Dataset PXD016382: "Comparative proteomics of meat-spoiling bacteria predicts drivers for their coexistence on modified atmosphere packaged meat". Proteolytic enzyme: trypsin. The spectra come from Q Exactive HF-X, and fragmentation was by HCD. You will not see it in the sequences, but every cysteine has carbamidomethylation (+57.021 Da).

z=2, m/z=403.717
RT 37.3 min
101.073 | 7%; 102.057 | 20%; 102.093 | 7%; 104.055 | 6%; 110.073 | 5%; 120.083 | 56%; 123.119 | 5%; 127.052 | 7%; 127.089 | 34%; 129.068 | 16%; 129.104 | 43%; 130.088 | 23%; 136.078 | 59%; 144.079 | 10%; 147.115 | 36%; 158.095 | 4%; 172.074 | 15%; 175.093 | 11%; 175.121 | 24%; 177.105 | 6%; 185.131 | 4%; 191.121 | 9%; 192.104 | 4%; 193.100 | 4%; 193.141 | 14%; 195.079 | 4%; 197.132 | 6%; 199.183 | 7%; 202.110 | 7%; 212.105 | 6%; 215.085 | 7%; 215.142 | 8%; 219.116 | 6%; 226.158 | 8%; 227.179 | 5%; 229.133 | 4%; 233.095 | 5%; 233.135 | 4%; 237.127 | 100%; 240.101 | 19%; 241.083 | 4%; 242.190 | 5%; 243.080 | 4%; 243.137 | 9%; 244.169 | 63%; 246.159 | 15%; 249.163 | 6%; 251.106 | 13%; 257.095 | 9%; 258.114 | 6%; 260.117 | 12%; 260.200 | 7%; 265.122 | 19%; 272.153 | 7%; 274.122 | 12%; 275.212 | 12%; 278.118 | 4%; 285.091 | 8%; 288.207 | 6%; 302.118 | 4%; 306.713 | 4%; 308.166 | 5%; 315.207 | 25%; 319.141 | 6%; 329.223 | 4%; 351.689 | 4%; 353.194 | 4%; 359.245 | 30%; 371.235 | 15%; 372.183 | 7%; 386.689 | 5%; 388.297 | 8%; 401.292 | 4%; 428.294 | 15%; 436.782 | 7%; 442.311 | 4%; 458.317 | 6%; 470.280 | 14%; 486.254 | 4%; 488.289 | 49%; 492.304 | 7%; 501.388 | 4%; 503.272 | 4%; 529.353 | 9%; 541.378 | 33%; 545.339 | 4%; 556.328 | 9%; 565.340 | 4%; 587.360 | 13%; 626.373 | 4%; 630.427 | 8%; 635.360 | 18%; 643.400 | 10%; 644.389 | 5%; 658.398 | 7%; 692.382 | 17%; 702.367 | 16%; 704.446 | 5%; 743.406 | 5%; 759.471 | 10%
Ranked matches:
- NGFELAR [99%]
Modifications: none
Matched intensity: 23%
Bonds covered: 6 of 6
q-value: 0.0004
Observed mass: 805.419 Da
Order not shown by the fragments: none
Labelled peaks:
* 102.057 = immonium E
* 120.083 = immonium F
* 144.079 = a2+
* 158.095 = y1-NH3+
* 172.074 = b2+
* 175.121 = y1+
* 229.133 = y2-NH3+
* 246.159 = y2+
* 302.118 = b3-NH3+
* 319.141 = b3+
* 359.245 = y3+
* 470.280 = y4-H2O+
* 488.289 = y4+
* 635.360 = y5+
* 692.382 = y6+
Another precursor seems to contribute: TYIIAPK, 2+, precursor 403.25. Ions: y1+ 147.115, y2+ 244.169, b2+ 265.122, y3+ 315.207, y4+ 428.294, y5+ 541.378, y6+ 704.446